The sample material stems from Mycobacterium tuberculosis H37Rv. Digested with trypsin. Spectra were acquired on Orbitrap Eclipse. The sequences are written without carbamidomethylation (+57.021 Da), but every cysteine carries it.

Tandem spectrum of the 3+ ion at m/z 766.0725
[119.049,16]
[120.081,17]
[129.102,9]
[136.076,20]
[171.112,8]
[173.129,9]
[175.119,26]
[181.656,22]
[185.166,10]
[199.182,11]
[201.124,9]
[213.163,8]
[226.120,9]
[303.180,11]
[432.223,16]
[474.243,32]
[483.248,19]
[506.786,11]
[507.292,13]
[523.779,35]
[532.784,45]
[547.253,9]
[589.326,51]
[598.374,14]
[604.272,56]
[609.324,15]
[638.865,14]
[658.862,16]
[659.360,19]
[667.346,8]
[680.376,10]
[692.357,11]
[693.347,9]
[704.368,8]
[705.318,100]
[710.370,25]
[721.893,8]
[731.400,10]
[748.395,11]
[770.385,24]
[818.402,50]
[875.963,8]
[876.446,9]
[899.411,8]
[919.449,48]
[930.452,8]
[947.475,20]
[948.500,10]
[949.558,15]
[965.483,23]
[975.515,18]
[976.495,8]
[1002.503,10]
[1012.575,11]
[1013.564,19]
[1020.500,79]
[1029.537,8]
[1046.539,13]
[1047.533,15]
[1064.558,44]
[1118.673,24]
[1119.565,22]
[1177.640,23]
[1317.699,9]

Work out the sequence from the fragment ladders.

The precursor's neutral mass is 2295.196 Da, given m/z 766.0725 and charge 3+.

y series, reading in from the C-terminus, initial value water plus a proton (19.018):
y1 175.119: +156.101 = R
y2 303.180: +128.061 = Q
y3 432.223: +129.043 = E
y4 547.253: +115.030 = D
y5 604.272: +57.019 = G
y6 705.318: +101.046 = T
y7 818.402: +113.084 = L/I
y8 919.449: +101.047 = T
y9 1020.500: +101.051 = T
y10 1119.565: +99.065 = V
Taking the last y ion from MH+ leaves 1176.64 = an unresolved gap

b ions read from the N-terminal end; the starting point is a proton (1.007):
b? 609.324: +608.317 = an unresolved gap
b? 710.370: +101.046 = T
b? 965.483: +255.113 = an unresolved gap
b? 1064.558: +99.075 = V
b? 1177.640: +113.082 = L/I

Sequence with mass gaps: <gap 608.317>T<gap 255.113>VLVTTLTGDEQR. Any L could be I.

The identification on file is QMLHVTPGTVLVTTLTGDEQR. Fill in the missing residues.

QMLHV weighs 608.310, for the gap of 608.317.
PGT weighs 255.122, for the gap of 255.113.
Its calculated mass is 2295.189 Da, and the precursor gives 2295.196.

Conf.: almost certain
Assigned peaks:
175.119 y1+
303.180 y2+
432.223 y3+
547.253 y4+
604.272 y5+
705.318 y6+
818.402 y7+
919.449 y8+
1020.500 y9+
1119.565 y10+
609.324 b5+
710.370 b6+
965.483 b9+
483.248 b9++
1064.558 b10+
532.784 b10++
1177.640 b11+
589.326 b11++
638.865 b12++
1002.503 y9-H2O+
692.357 b6-H2O+
693.347 b6-NH3+
947.475 b9-H2O+
474.243 b9-H2O++
1046.539 b10-H2O+
1047.533 b10-NH3+
523.779 b10-H2O++
680.376 b13-H2O++
731.400 b14-NH3++
173.129 int. VT-CO
201.124 int. VT